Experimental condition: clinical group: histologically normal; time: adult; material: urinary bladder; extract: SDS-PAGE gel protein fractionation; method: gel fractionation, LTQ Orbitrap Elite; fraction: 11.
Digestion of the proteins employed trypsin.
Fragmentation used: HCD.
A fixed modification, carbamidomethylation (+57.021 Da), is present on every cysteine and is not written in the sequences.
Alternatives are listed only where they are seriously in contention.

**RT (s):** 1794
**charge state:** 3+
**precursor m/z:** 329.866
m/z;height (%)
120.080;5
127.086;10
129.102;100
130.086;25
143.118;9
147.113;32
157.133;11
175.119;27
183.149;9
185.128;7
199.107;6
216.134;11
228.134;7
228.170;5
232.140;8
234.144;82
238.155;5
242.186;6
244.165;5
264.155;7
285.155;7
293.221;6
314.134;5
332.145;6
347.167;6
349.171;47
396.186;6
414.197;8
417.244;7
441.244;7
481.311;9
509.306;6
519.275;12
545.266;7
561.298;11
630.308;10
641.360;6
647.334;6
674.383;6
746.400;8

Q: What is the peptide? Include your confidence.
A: IKVQGLN[Deamidated]SK
Est. probability: 99%
Alternative assignments: -

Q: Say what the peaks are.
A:
129.102  y_1-H2O+
130.086  y_1-NH3+
147.113  y_1+
216.134  y_2-H2O+
228.134  internal VQ
228.170  internal KV
234.144  y_2+
242.186  b_2+
285.155  internal VQG
332.145  y_3-NH3+
349.171  y_3+
414.197  internal QGLN[Deamidated]
509.306  b_5-NH3+
519.275  y_5+
630.308  y_6-NH3+
647.334  y_6+
746.400  y_7+

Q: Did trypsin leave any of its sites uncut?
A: The chain stayed uncut after K2, which makes 1.

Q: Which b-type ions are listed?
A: b2.